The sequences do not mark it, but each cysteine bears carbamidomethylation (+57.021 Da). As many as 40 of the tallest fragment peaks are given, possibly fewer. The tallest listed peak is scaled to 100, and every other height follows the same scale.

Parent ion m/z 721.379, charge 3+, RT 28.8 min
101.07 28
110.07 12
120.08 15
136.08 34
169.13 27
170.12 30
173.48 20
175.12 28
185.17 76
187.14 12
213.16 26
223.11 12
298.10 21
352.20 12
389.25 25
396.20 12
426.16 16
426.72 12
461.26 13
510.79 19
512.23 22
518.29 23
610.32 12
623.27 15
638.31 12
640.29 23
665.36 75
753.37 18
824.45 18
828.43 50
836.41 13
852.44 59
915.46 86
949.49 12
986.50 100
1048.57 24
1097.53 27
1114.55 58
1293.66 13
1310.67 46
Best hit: VLQCHK(hib)PVQASYFETLR (prob. 90%)
Chemical formula: C97H152N26O28S | Calculated monoisotopic mass: 2161.0990 Da | Share of listed intensity explained: 83%
Peak assignments:
y1 175.12
y3 389.25
y4 518.29
y5 665.36
y6 828.43
y7 915.46
y8 986.50
y9 1114.55
y11 1310.67
b2 213.16
b5 638.31
b6 852.44
b6^2 426.72
b7 949.49
b8 1048.57
y9-NH3 1097.53
y11-NH3 1293.66
a2 185.17
a5 610.32
a6 824.45
internal-CH 298.10
internal-HK(hib) 352.20
internal-QCH 426.16
internal-CHK(hib) 512.23
internal-QCHK(hib) 640.29
Q immonium 101.07
H immonium 110.07
F immonium 120.08
Y immonium 136.08

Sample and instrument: Sample species: Mus musculus. Enzyme used for proteolysis: trypsin. MS instrument: Q Exactive Plus | fragmentation: HCD.